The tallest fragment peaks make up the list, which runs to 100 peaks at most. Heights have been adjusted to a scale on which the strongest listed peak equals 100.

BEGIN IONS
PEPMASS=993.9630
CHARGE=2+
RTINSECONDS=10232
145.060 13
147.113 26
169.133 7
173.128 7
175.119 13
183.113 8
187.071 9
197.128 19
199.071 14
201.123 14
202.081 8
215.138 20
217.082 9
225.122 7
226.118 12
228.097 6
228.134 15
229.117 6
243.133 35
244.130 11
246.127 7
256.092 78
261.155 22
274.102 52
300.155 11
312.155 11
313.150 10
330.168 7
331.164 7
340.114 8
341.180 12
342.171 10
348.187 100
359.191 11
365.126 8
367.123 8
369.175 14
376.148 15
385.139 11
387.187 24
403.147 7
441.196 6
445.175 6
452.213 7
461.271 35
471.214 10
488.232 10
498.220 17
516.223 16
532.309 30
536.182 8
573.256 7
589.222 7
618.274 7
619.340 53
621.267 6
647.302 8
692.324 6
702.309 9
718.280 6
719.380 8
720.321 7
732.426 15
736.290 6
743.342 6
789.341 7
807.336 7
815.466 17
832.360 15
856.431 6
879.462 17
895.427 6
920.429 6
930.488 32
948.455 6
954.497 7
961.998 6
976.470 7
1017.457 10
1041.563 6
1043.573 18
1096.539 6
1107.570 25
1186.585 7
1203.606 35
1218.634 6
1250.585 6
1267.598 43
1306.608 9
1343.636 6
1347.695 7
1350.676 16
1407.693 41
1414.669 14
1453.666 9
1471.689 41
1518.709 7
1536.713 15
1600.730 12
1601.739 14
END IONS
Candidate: GSELEGFC[+57.0215]IDM[+15.9949]LSAISNK (confidence 0.99)
Calculated monoisotopic mass: 1985.9074 Da
Precursor mass error: +2.0 ppm
Intensity explained: 70%
From protein: Glutamate receptor (si:ch211-251b21.1, B8JLR6)
Observed mass: 1985.911 Da
Order not fixed by the main ion series: G1-S2, I9-D10
Assigned peaks: 348.19 y3+, 256.09 b3-H2O+, 619.34 y6+, 274.10 b3+, 1267.60 y11+, 1407.69 y13-CH4SO+, 1471.69 y13+, 243.13 EL internal, 461.27 y4+, 1203.61 y11-CH4SO+, 930.49 y9-CH4SO+, 532.31 y5+, 147.11 y1+, 1107.57 y10+, 387.19 b4+, 261.16 y2+, 215.14 EL-CO internal, 1043.57 y10-CH4SO+, 879.46 y8+, 498.22 b5-H2O+, 815.47 y8-CH4SO+, 1350.68 y12-CH4SO+, 732.43 y7+, 199.07 SE-H2O internal, 1601.74 y14+ iso1, 201.12 LS internal, 369.18 b4-H2O+, 1414.67 y12+, 145.06 b2+, 1600.73 y14+, 300.16 LEG internal, 359.19 a4+, 244.13 y2-NH3+, 187.07 EG internal, 217.08 SE internal, 702.31 b7-H2O+, 1453.67 y13-H2O+, 183.11 LS-H2O internal, 202.08 SN internal, 536.18 C[+57.0215]IDM[+15.9949] internal, 365.13 GFC[+57.0215] internal, 720.32 b7+, 173.13 LS-CO internal, 225.12 EL-H2O internal, 573.26 b6+, 976.47 y9-H2O+, 331.16 y3-NH3+, 229.12 ID internal, 692.32 a7+

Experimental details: The sample was taken from Danio rerio. TCA precipitation, PreOmics iST tryptic digestion, C18 nanoLC (180 min gradient), Q Exactive Plus DDA top10 positive mode, label-free spectral counts. The sample: material: whole brain homogenate. Digestion of the proteins employed trypsin.